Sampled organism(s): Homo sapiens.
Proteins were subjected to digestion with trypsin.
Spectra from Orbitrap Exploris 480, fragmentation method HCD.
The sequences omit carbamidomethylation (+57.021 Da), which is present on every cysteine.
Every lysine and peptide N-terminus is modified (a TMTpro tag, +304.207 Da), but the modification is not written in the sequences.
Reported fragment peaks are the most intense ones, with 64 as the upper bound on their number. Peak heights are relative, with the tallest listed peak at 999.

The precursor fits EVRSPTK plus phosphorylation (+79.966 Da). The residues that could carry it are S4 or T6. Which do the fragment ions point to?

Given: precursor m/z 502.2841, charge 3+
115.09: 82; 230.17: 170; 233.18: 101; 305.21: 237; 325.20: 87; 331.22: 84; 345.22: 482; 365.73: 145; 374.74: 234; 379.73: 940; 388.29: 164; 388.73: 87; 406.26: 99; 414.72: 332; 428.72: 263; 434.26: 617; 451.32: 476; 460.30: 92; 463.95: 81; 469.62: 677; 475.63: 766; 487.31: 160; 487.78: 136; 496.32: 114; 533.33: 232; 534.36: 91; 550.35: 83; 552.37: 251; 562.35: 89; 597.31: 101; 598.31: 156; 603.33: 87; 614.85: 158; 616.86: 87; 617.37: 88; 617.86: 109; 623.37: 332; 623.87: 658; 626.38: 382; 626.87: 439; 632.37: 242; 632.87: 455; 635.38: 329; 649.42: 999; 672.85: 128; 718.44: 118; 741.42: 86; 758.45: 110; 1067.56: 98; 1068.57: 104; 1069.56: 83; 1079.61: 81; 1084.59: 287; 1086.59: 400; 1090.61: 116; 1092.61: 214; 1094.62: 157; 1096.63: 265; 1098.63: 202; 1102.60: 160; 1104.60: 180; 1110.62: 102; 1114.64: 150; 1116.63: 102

Ion(s) b4^2 at 428.72, y2 at 552.37 and y3 at 649.42: match for S4, no match for T6. Localized to S4: EVRS(+79.97)PTK.

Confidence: high
Fragment annotation:
cleaved tag 305.21
b3^2 345.22
b4-98^2 379.73
a1 406.26
b4^2 428.72
b1 434.26
y1 451.32
prec-98^3 469.62
y6-98^2 487.31
b2 533.33
y2-18 534.36
y2 552.37
y3 649.42
y4-98 718.44
b4-98 758.45